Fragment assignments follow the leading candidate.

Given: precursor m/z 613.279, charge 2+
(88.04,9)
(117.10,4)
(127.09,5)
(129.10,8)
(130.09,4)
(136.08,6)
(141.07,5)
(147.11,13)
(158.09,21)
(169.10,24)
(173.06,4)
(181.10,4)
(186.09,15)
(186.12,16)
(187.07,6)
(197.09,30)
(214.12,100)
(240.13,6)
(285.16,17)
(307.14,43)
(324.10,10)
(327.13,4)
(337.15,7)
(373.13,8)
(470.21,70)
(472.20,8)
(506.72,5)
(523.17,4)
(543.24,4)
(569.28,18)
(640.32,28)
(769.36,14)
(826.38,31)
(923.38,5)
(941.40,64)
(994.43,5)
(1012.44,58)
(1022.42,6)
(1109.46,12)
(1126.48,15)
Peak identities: 147.11 y1 +K | 307.14 y2 +C[Carbamidomethyl] | 470.21 y3 +Y | 569.28 y4 +V | 640.32 y5 +A | 769.36 y6 +E | 826.38 y7 +G | 941.40 y8 +N[Deamidated] | 1012.44 y9 +A | 506.72 y9++ | 1126.48 y10 +N | 214.12 b2 +VN | 285.16 b3 +A | 129.10 y1-H2O | 130.09 y1-NH3 | 923.38 y8-H2O | 994.43 y9-H2O | 1109.46 y10-NH3 | 197.09 b2-NH3 | 186.12 a2 | 158.09 int NA-CO | 173.06 int N[Deamidated]G | 186.09 int NA | 187.07 int AN[Deamidated] | 324.10 int YC[Carbamidomethyl] | 373.13 int AN[Deamidated]GE | 136.08 imm. Y
Peptide: VNAN[Deamidated]GEAVYC[Carbamidomethyl]K
Certainty: very strong
Alternatives: none
Modifications: deamidation on N4 and carbamidomethylation on C10
Monoisotopic mass: 1224.5445 Da
Cleavages seen: 10 of 10
Protein match: Catalase (CAT, P04040)
Taxon: Homo sapiens
Residues whose order the peaks leave open: none

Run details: The analysed material came from Homo sapiens. Recorded for this sample: run type: fraction series; strain: Hep3B; material: cells; health: hepatocellular carcinoma; method: Q Exactive, data-dependent LC-MS/MS; fraction: fraction 16. Fragmentation mode: HCD.